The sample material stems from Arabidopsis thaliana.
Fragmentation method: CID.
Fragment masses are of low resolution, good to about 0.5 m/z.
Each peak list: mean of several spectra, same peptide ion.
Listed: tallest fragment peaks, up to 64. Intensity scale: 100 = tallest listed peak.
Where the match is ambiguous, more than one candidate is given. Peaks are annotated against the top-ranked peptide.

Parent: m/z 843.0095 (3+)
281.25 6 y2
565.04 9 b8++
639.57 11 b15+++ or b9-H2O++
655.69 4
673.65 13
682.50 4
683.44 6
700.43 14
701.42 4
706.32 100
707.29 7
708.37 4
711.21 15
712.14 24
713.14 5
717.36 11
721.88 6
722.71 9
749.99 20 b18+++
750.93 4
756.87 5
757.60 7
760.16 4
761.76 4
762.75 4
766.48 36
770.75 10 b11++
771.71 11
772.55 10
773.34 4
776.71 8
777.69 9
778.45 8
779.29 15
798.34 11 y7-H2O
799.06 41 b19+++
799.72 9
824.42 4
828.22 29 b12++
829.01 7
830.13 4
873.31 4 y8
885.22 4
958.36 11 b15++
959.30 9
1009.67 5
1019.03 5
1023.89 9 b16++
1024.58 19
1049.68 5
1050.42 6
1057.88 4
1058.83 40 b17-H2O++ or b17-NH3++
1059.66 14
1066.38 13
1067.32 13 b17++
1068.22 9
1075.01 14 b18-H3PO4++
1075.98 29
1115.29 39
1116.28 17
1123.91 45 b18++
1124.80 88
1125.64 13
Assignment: [+28.0313]-K[+42.0106]KEEEK[+28.0313]EES[+79.9663]EDDGGM[+15.9949]MSLFD (prob. 0.85) / K[+28.0313]K[+42.0106]EEEK[+28.0313]EES[+79.9663]EDDGGM[+15.9949]MSLFD (prob. 0.10)
Mods: dimethylation on the N-terminus, acetylation on K1, dimethylation on K6, phosphorylation on S9 and oxidation on M15
Elemental formula: C101H160N23O46PS2
Theoretical neutral mass: 2526.0067 Da
Backbone bonds with an ion: 8 of 19
Protein match: Large ribosomal subunit protein P2v (RPP2E, Q9LUK2)
Taxon: Arabidopsis thaliana
Residues the ladder does not order: K1-E8, S9-D11, G13-M15